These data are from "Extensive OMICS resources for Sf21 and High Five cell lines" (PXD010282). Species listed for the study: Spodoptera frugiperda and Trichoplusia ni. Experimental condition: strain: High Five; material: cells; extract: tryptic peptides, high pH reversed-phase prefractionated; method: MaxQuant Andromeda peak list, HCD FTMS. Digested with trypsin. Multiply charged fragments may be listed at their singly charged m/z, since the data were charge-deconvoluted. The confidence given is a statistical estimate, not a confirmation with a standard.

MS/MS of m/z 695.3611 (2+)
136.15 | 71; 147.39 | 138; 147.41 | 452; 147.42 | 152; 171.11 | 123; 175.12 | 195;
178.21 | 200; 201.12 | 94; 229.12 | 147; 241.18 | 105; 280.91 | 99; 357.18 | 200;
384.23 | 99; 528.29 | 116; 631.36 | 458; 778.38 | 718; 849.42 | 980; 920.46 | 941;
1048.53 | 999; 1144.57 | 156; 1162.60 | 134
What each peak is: 175.12: y1 +R; 528.29: y5; 778.38: y7 +SY; 849.42: y8 +A; 920.46: y9 +A; 1048.53: y11 +GA; 229.12: b2 +ID; 1144.57: y12-NH3; 201.12: a2; 171.11: internal LG; 357.18: internal DLGA
Match: IDLGAAASYGQAPR (prob. 99%)
Elemental formula: C60H96N18O20 | Calculated mass: 1388.7048 Da | Mass error: +2.0 ppm | Intensity explained: 71% | Cleavages seen: 7 of 13 | Precursor neutral mass: 1388.708 Da | Order not fixed by the main ion series: I1-D2, G4-A5, S8-Y9, G10-P13